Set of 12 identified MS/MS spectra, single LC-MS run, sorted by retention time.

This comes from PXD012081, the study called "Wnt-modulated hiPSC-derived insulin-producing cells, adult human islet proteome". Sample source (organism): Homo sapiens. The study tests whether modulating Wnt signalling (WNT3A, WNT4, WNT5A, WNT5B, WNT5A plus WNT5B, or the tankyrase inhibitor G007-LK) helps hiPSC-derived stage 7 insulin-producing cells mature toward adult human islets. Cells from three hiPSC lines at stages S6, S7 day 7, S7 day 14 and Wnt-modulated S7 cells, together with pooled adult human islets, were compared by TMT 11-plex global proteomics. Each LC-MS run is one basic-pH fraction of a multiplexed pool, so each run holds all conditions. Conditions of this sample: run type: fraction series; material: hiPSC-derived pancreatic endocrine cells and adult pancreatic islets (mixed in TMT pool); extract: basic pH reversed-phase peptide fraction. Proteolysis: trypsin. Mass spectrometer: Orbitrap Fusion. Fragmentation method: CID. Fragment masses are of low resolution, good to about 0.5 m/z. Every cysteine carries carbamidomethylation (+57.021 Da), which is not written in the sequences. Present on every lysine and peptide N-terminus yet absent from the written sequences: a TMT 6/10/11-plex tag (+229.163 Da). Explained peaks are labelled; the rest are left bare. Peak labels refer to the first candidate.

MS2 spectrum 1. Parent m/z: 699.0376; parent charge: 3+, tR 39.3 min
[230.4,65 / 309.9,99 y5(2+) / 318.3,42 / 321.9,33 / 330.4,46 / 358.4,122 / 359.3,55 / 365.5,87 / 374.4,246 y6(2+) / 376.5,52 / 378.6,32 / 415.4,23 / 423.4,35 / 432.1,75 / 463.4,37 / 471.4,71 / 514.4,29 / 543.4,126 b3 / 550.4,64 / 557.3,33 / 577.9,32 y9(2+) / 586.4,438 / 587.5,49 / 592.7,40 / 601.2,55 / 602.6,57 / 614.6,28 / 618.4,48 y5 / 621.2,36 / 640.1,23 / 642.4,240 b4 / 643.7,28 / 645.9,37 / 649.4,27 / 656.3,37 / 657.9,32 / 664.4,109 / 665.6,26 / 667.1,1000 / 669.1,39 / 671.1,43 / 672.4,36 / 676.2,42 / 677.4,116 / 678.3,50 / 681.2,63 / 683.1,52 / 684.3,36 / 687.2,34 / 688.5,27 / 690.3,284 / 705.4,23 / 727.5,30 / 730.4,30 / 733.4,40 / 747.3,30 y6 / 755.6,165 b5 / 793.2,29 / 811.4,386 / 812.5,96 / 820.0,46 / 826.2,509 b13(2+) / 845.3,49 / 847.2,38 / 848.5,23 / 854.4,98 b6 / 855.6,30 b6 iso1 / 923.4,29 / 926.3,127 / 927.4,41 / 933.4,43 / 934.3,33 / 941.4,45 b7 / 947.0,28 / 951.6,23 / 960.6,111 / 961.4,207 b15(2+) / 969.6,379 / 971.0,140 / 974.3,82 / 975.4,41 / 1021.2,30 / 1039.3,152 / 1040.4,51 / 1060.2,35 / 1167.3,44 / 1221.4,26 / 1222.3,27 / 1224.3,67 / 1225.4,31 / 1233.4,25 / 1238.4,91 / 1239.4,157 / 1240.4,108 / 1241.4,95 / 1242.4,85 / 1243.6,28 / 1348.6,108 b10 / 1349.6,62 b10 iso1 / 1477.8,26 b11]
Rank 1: GQQVIVSYEDESSLRR
Est. probability: 0.99
Formula: C86[13C]4H148N25[15N]O31
Theoretical neutral mass: 2094.0908 Da
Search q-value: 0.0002
Protein's organism: Homo sapiens
Order taken from the database: G1-Q3, Y8-D10, L14-R15

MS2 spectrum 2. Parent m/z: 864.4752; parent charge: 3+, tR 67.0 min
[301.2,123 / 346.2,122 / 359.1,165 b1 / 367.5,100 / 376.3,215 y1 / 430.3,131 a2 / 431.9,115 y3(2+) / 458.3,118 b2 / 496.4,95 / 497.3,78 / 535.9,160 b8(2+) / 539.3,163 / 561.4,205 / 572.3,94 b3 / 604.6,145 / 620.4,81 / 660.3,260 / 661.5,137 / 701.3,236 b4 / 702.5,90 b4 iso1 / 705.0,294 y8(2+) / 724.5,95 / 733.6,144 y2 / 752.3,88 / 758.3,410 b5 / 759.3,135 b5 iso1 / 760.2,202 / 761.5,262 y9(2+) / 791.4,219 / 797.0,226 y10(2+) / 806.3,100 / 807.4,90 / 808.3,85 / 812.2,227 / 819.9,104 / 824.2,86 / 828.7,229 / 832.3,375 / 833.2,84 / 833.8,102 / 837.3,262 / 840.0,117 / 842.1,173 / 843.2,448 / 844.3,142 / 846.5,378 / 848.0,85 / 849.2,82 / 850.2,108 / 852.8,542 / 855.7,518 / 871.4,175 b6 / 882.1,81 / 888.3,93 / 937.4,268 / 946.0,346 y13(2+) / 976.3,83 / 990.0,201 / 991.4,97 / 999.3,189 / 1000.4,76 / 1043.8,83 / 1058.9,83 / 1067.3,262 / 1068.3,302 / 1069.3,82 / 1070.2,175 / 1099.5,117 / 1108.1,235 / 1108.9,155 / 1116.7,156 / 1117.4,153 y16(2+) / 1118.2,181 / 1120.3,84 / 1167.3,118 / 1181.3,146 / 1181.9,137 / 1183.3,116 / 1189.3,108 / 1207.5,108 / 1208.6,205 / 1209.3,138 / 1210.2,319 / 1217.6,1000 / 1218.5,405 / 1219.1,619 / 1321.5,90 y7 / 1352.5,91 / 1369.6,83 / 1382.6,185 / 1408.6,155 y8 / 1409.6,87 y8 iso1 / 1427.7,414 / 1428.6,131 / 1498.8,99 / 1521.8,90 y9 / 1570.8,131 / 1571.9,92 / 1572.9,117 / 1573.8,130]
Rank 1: EVNEGIQALSNSEEEKK
Est. probability: 0.99
Formula: C102[13C]12H190N25[15N]3O39
Theoretical neutral mass: 2590.4059 Da
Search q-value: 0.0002
Protein's organism: Homo sapiens
Order taken from the database: N11-E14

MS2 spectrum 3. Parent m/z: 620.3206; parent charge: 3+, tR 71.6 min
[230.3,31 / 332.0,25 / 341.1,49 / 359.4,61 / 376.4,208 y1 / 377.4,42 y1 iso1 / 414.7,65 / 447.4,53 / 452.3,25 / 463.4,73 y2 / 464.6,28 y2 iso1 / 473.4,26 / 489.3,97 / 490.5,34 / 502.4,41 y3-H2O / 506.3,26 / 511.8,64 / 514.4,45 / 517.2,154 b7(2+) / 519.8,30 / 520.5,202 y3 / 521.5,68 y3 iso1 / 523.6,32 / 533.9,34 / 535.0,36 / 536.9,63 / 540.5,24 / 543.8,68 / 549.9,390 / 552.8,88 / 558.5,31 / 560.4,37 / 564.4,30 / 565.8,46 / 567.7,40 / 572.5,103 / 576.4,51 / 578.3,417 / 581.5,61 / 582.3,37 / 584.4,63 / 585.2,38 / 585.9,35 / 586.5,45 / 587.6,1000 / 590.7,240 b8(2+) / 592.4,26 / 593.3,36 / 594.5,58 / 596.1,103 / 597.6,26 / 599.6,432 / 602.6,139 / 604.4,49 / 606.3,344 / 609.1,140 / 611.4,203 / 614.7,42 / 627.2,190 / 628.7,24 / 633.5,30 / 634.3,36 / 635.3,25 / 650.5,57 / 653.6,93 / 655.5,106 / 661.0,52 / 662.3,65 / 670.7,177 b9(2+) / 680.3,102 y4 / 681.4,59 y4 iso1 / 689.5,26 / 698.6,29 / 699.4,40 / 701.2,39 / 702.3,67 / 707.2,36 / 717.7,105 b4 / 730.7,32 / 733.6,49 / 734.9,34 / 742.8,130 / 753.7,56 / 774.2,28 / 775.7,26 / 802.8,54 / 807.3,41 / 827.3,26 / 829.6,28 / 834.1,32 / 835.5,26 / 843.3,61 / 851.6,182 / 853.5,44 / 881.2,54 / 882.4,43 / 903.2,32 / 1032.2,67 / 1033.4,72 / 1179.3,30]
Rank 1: LM(+15.99)QVGEEFCGSK
Est. probability: 0.90
Formula: C74[13C]8H133N17[15N]2O25S2
Theoretical neutral mass: 1857.9371 Da
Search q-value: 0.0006
Protein's organism: Homo sapiens
Order taken from the database: L1-V4, G5-E7

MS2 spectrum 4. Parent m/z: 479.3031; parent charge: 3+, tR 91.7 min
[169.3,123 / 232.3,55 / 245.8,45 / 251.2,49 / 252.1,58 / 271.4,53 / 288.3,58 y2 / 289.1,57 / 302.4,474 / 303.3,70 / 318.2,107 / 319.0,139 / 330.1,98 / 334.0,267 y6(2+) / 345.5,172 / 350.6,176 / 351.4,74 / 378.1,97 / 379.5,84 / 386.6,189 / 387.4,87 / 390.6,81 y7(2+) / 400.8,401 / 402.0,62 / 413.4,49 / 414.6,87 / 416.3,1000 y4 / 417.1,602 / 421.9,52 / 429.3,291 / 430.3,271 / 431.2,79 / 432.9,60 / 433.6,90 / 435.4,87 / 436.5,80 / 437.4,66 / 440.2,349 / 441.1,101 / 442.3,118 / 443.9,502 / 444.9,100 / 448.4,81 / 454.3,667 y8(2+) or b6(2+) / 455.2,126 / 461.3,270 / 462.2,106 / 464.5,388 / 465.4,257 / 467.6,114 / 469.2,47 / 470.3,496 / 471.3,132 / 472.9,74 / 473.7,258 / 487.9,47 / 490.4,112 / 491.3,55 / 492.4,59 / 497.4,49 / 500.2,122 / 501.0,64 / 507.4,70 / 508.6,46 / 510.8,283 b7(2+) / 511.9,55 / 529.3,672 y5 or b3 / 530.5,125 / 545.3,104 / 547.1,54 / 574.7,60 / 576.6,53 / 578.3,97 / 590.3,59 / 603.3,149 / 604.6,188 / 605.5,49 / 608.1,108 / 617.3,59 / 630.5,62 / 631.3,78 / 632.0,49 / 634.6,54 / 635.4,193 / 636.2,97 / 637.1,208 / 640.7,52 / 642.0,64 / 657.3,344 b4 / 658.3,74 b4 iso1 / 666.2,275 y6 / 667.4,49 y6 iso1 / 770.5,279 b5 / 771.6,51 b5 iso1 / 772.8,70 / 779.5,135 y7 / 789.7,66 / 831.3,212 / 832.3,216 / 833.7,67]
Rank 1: SLVQLHLAGLR
Est. probability: 0.99
Formula: C62[13C]4H115N18[15N]O16
Theoretical neutral mass: 1434.8874 Da
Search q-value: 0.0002
Protein's organism: Homo sapiens
Order taken from the database: S1-Q4, H6-L7, A8-G9, L10-R11

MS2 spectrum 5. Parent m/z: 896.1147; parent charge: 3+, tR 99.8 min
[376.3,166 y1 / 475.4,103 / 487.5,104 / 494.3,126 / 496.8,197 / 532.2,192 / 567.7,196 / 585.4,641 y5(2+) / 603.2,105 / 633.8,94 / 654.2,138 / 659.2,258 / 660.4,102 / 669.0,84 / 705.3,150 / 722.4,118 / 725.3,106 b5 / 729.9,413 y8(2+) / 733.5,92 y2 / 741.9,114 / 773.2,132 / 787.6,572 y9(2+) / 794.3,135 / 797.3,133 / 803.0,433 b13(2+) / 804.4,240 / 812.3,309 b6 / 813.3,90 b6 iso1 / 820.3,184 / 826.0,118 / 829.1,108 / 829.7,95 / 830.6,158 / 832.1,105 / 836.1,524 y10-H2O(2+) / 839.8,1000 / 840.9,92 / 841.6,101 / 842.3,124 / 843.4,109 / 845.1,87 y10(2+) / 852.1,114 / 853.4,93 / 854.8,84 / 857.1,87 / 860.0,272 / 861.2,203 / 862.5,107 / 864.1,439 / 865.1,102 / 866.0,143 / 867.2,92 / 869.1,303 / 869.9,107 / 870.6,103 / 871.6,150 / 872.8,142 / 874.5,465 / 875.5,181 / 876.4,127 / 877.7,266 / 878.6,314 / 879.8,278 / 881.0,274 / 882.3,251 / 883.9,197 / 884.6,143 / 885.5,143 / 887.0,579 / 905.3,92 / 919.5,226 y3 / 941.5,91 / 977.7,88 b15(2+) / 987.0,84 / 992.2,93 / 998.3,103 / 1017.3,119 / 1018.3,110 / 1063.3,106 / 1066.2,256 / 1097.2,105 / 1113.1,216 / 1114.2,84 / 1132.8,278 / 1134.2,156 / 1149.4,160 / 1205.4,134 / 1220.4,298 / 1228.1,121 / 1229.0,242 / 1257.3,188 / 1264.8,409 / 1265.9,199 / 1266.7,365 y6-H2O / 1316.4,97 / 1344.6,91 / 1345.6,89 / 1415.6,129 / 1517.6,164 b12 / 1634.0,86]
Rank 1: SSSFSSWDDSSDSYWKK
Est. probability: 0.99
Formula: C112[13C]12H179N24[15N]3O39
Theoretical neutral mass: 2685.3167 Da
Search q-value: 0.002
Protein's organism: Homo sapiens
Order taken from the database: S1-S5, S10-D12

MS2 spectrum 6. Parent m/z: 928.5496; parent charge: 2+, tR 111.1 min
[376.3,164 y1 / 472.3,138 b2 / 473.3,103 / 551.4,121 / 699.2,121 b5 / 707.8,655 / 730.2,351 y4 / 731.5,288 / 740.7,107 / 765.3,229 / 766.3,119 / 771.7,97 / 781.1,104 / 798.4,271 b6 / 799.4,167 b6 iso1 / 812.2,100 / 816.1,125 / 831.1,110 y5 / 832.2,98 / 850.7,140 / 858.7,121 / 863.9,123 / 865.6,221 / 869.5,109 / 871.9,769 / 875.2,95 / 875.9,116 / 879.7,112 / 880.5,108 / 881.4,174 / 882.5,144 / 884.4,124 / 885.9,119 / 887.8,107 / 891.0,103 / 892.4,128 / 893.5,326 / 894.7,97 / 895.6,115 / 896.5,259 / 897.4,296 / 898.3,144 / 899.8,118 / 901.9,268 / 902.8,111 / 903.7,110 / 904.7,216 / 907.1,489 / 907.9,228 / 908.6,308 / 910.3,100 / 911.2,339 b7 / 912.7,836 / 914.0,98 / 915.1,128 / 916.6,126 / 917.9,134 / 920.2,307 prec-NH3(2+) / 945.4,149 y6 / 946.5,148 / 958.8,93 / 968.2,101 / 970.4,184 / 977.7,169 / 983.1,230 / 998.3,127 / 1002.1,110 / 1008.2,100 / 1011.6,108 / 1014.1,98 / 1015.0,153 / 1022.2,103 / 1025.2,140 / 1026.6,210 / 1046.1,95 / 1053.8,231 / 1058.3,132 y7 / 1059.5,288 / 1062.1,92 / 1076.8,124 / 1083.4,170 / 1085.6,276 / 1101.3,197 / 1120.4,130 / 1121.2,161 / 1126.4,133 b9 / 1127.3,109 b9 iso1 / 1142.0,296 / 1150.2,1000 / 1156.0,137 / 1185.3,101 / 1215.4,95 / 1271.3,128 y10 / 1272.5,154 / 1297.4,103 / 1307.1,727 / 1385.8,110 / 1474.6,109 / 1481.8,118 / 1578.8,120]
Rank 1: LELGGVINTPQEK
Est. probability: 0.90
Formula: C77[13C]8H144N18[15N]2O25
Theoretical neutral mass: 1855.0821 Da
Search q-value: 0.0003
Protein's organism: Homo sapiens
Order taken from the database: L1-E2, P10-E12

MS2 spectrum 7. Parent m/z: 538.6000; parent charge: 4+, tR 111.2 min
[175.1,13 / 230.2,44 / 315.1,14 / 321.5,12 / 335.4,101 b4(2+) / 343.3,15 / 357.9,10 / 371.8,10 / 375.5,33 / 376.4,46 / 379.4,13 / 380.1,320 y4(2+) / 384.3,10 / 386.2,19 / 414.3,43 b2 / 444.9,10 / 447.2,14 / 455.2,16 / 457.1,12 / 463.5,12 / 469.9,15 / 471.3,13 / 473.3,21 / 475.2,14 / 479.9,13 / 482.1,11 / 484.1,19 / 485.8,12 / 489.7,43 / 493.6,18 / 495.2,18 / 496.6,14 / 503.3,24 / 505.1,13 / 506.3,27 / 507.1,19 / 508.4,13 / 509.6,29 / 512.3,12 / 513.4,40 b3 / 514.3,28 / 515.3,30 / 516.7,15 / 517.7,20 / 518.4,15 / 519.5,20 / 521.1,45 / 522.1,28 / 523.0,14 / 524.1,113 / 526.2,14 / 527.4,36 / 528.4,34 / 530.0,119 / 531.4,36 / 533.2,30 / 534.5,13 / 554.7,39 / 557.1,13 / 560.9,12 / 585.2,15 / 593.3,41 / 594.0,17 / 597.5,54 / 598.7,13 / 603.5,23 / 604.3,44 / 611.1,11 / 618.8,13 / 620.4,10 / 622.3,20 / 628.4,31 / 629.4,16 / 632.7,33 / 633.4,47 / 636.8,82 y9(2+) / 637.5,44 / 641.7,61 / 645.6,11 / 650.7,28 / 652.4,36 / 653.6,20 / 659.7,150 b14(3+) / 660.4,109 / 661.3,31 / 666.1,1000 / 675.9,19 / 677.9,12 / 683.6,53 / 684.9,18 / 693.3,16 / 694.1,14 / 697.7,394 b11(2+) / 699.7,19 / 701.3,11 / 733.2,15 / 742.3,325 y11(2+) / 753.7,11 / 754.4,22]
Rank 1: LAVRPLSVQAEILKR
Est. probability: 0.99
Formula: C92[13C]8H177N25[15N]2O24
Theoretical neutral mass: 2150.3669 Da
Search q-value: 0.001
Protein's organism: Homo sapiens
Order taken from the database: L1-A2, P5-L6, S7-E11, I12-K14

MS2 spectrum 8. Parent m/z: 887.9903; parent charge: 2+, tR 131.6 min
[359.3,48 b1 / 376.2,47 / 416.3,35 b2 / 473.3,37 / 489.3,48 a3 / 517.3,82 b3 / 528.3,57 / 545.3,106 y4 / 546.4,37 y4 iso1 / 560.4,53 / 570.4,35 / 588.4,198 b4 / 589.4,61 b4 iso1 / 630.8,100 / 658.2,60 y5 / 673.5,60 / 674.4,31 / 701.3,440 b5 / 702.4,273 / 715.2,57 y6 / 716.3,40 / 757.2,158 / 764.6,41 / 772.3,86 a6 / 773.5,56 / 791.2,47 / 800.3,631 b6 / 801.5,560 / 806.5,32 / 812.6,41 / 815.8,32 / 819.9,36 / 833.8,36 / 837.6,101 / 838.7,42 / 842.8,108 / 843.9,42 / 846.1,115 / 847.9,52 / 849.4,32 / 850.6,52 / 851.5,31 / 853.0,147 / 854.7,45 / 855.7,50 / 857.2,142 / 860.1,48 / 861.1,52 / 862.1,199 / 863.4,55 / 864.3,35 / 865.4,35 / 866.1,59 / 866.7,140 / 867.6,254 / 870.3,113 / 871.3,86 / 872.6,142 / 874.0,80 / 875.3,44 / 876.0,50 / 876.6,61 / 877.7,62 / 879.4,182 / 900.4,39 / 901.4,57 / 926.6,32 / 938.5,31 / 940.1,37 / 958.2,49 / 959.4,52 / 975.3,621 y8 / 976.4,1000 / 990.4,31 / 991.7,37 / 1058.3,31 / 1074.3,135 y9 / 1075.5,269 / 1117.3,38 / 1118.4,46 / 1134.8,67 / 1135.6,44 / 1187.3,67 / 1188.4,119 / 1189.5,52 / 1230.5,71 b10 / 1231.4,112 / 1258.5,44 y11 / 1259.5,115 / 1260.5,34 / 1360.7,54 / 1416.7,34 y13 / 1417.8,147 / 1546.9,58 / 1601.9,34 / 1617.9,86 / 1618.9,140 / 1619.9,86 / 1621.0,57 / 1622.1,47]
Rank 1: EGTALVPYGLPCIR
Est. probability: 0.99
Formula: C77[13C]4H132N19[15N]O22S
Theoretical neutral mass: 1773.9650 Da
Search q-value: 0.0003
Protein's organism: Homo sapiens
Order taken from the database: P7-Y8, P11-R14

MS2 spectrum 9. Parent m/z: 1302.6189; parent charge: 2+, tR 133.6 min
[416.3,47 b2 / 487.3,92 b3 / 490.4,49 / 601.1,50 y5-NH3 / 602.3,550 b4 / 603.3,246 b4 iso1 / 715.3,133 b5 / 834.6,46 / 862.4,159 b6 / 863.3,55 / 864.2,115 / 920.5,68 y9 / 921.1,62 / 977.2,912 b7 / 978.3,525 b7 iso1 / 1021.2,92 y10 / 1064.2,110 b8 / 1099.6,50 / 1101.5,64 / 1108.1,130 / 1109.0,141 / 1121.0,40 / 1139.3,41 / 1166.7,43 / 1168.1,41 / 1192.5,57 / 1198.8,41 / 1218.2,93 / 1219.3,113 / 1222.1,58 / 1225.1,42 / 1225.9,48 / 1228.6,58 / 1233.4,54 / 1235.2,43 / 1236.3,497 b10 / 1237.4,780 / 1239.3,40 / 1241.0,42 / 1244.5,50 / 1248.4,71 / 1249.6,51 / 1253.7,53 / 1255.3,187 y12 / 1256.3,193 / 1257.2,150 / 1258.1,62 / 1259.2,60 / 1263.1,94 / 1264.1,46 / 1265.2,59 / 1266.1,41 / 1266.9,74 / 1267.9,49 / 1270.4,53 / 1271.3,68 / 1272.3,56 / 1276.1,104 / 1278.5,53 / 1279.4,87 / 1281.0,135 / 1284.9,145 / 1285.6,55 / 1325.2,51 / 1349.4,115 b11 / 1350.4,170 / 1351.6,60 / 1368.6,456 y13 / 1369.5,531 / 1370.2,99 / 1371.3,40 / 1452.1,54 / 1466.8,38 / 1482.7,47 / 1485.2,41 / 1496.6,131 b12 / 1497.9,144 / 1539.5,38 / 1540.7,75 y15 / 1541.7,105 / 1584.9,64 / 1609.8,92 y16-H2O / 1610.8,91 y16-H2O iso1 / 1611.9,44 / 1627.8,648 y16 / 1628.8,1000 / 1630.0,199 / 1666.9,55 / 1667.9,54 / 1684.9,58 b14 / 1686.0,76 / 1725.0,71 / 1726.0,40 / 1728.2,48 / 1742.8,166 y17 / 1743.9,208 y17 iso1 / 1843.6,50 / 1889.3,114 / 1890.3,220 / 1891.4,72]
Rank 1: GEADLFDSGDIFSTGTGSQSVER
Est. probability: 0.99
Formula: C107[13C]4H171N28[15N]O43
Theoretical neutral mass: 2603.2190 Da
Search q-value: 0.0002
Order taken from the database: G1-E2, G9-D10, G15-R23

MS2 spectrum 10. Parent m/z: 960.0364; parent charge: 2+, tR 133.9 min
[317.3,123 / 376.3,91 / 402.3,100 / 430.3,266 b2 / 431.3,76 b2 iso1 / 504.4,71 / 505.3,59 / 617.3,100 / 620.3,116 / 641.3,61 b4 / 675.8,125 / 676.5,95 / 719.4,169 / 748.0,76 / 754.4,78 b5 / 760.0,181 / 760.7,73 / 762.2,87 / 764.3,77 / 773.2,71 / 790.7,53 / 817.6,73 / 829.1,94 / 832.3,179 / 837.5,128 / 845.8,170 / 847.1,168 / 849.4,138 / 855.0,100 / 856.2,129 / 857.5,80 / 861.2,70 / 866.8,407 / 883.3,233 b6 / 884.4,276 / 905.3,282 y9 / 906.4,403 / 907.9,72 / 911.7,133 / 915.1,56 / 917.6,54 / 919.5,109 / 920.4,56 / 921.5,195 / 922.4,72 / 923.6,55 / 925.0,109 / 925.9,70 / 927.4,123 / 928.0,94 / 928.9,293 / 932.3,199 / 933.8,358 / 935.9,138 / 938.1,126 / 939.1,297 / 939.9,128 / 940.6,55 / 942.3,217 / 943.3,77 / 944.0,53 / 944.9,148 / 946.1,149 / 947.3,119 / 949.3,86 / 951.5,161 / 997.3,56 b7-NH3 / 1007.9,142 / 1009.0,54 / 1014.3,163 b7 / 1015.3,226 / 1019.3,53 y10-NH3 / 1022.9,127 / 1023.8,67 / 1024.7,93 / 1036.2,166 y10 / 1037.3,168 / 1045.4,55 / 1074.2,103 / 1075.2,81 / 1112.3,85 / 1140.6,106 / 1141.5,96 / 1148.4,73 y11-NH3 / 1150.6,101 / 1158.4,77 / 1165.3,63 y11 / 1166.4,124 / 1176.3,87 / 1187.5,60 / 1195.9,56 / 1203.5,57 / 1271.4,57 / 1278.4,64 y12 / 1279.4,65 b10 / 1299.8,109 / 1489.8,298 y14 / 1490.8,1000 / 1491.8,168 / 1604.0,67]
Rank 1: SIPNLEMPPATGPLPR
Est. probability: 0.90
Formula: C83[13C]4H144N21[15N]O24S
Theoretical neutral mass: 1918.0549 Da
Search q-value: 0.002
Protein's organism: Homo sapiens
Order taken from the database: S1-I2, P3-N4, P8-A10, T11-R16

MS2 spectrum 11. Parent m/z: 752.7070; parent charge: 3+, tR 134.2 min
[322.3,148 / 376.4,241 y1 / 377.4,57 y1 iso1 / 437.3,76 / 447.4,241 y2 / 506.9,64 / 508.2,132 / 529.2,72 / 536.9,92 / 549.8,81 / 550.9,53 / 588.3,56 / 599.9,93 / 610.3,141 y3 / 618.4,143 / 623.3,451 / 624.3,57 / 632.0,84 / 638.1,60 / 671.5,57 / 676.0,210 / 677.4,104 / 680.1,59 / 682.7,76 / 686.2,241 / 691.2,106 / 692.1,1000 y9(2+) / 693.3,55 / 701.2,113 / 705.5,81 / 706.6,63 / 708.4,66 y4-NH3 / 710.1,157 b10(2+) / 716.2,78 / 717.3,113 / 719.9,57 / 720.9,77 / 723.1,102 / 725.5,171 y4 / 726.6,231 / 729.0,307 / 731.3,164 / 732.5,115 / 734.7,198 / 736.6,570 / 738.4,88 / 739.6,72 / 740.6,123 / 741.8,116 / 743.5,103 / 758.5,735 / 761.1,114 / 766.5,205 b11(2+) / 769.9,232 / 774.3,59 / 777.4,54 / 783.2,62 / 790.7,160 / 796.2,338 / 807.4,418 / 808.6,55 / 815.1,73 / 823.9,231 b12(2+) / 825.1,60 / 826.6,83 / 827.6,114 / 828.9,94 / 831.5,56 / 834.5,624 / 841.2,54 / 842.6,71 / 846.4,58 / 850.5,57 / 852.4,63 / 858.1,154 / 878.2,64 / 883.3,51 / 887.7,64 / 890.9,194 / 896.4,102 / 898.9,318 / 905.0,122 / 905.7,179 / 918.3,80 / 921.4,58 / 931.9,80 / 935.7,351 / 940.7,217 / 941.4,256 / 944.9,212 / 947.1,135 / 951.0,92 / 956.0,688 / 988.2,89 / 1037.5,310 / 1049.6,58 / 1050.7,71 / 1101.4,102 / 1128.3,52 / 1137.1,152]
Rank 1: LSVDDNDWEDLDYAK
Est. probability: 0.90
Formula: C94[13C]8H152N20[15N]2O35
Theoretical neutral mass: 2255.1000 Da
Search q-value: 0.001
Protein's organism: Homo sapiens
Order taken from the database: L1-N6, D7-D10

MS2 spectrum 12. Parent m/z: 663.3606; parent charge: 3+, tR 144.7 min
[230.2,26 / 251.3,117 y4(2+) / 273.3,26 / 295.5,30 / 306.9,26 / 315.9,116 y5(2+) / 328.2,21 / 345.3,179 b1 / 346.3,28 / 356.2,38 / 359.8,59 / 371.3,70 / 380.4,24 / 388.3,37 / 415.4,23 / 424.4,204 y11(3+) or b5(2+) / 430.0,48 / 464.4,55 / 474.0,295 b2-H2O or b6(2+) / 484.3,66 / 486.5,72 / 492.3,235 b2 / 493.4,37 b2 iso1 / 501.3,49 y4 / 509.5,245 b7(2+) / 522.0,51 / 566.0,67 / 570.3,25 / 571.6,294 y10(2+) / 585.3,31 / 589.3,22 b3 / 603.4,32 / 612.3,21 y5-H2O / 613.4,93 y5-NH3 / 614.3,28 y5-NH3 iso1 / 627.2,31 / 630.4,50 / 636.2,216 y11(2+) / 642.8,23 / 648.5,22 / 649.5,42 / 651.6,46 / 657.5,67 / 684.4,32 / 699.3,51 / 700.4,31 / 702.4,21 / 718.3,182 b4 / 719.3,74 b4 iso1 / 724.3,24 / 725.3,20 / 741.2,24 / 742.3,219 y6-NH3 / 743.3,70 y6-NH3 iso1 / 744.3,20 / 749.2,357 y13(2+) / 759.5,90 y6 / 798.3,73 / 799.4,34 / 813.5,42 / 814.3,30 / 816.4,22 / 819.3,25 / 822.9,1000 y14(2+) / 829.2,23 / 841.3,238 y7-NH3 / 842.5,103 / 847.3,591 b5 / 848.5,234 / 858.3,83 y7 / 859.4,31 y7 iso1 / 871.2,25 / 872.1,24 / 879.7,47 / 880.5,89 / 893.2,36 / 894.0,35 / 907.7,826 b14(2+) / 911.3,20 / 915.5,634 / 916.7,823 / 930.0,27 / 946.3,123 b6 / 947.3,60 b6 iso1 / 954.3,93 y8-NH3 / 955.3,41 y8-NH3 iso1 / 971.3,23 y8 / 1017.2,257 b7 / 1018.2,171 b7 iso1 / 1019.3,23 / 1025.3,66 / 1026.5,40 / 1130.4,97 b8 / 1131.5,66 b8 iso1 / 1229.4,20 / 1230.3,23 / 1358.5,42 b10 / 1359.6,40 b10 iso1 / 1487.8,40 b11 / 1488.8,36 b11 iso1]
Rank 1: DFPEEVAIVEELGRR
Est. probability: 0.99
Formula: C85[13C]4H143N22[15N]O28
Theoretical neutral mass: 1987.0577 Da
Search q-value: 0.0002
Protein's organism: Homo sapiens
Order taken from the database: L12-R14